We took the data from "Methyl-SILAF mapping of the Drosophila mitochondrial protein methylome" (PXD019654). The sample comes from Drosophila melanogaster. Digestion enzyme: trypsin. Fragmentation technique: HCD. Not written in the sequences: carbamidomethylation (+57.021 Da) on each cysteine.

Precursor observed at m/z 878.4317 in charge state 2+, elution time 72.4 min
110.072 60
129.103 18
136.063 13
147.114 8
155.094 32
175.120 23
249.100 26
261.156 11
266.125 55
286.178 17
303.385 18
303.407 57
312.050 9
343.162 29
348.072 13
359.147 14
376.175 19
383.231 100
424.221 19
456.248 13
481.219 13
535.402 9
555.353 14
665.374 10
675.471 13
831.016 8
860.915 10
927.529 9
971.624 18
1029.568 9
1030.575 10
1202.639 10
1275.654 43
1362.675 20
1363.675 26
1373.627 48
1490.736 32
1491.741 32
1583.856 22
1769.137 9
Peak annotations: 383.23 -> y4 | 110.07 -> immonium H | 266.13 -> b2 | 1373.63 -> b11 | 1275.65 -> y11 | 1491.74 -> y13 13C | 1490.74 -> y13 | 249.10 -> b2-NH3 | 1363.68 -> y12 13C | 1362.68 -> y12 | 376.18 -> b3-H2O | 286.18 -> y3 | 481.22 -> b4
Sequences that fit:
1) HQQSPYSRPYEPPVA (fairly high)
Calculated mass: 1754.8376 Da
Precursor mass error: +6.4 ppm
Share of listed intensity explained: 53%
Bonds covered: 5 of 14
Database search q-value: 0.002
Source protein: OCIA domain-containing protein 1 (asrij, Q9W1X9)
Position in protein: 217-231
Order not fixed by the main ion series: H1-Q2, P5-E11, P13-A15